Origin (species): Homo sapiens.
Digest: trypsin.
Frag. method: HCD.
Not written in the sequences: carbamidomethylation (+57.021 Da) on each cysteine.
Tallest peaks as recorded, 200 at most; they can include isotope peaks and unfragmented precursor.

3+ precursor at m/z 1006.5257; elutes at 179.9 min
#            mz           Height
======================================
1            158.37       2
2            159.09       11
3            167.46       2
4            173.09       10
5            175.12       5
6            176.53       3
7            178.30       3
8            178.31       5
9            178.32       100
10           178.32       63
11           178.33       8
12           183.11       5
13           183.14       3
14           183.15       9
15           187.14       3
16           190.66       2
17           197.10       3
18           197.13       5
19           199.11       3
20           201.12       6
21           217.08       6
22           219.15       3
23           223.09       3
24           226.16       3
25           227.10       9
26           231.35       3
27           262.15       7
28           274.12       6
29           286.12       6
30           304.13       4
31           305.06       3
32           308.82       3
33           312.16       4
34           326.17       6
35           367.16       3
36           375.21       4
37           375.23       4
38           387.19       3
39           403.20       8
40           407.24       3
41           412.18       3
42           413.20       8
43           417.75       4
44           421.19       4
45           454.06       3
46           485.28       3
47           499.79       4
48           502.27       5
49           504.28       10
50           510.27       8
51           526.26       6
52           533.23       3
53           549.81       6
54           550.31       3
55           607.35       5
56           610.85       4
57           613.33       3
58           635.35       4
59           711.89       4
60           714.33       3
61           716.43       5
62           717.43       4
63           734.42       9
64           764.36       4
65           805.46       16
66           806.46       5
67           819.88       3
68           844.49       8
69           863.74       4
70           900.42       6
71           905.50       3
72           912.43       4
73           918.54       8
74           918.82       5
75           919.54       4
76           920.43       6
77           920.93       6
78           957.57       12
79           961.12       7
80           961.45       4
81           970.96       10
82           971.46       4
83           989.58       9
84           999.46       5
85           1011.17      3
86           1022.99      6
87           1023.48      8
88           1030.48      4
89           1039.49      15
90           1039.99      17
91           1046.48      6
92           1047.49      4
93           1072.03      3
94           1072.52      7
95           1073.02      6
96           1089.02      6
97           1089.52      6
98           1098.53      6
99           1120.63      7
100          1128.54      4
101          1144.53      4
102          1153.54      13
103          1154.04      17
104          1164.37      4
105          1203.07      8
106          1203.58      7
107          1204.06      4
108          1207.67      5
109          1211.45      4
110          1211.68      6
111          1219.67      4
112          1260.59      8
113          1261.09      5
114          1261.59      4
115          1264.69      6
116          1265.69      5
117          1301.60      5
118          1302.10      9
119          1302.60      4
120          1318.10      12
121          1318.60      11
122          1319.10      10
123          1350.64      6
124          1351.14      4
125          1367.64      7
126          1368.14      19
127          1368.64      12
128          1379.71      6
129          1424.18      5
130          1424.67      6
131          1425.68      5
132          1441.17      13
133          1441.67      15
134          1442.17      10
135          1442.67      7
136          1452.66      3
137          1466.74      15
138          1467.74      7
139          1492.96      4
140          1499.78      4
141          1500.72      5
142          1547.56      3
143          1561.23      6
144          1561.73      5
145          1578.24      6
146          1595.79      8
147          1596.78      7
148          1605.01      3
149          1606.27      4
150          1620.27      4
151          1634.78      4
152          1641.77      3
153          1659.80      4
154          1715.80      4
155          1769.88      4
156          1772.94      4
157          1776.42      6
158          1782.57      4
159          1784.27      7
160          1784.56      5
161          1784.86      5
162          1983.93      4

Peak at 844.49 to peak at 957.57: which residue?
Observed difference: 113.08. Matching residue: leucine or isoleucine (L/I). Residue mass: 113.08.

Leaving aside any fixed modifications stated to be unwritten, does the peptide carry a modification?
Yes. On the peptide: deamidation on N17.

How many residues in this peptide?
A total of 28 residues.

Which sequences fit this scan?
VVHAVEVALATFNAESN(deam)GSYLQLVEISR, 99%

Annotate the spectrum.
y1 at 175.12; y2 at 262.15; y3 at 375.23; b4 at 407.24; y4 at 504.28; b6 at 635.35; b14^2 at 711.89; y6 at 716.43; y6 M+1 at 717.43; b7 at 734.42; b8 at 805.46; b8 M+1 at 806.46; y7 at 844.49; b9 at 918.54; b9 M+1 at 919.54; y8 at 957.57; b10 at 989.58; y9 at 1120.63; y10 at 1207.67; b12-H2O at 1219.67; y11 at 1264.69; y11 M+1 at 1265.69; y12 at 1379.71; y13 at 1466.74; y13 M+1 at 1467.74; y14 at 1595.79

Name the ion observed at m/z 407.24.
The peak at m/z 407.24 is the ion b4, which here means the first 4 residues (VVHA), charge 1+.

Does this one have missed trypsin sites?
Count: 0.

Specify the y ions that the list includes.
y1, y2, y3, y4, y6, y7, y8, y9, y10, y11, y12, y13 and y14.